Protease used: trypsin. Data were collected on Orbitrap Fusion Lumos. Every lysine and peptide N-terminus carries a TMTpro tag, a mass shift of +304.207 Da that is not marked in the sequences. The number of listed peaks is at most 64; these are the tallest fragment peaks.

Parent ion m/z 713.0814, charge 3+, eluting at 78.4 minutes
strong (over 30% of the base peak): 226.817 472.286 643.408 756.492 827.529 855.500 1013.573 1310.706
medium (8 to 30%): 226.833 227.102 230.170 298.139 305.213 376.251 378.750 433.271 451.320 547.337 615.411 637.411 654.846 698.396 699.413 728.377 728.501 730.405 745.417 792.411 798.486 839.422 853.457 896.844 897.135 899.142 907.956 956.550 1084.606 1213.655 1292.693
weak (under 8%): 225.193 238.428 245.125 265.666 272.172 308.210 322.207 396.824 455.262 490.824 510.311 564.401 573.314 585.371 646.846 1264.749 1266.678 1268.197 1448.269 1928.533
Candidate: AGPLLAPEAGTGVNIPLSR
Estimated confidence: very strong
PTMs: only the fixed ones; Elemental formula: C89[13C]7H162N24[15N]2O28; Calculated monoisotopic mass: 2136.2227 Da; Precursor error: -0.2 ppm; Share of listed intensity explained: 65%; Bonds covered: 14 of 18; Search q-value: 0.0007; Protein's organism: Bdellovibrio bacteriovorus; Measured neutral mass: 2136.222 Da; Order taken from the database: P3-L4, P16-R19
Fragment annotation: 472.286: y4; 585.371: y5; 699.413: y6; 798.486: y7; 855.500: y8; 956.550: y9; 1013.573: y10; 1084.606: y11; 1213.655: y12; 1310.706: y13; 376.251: b1; 433.271: b2; 643.408: b4; 756.492: b5; 827.529: b6; 245.125: y2-NH3; 455.262: y4-NH3; 1292.693: y13-H2O; 646.846: y13-H2O^2; 615.411: a4; 728.501: a5; 227.102: internal PE; 298.139: internal APE; 305.213: cleaved tag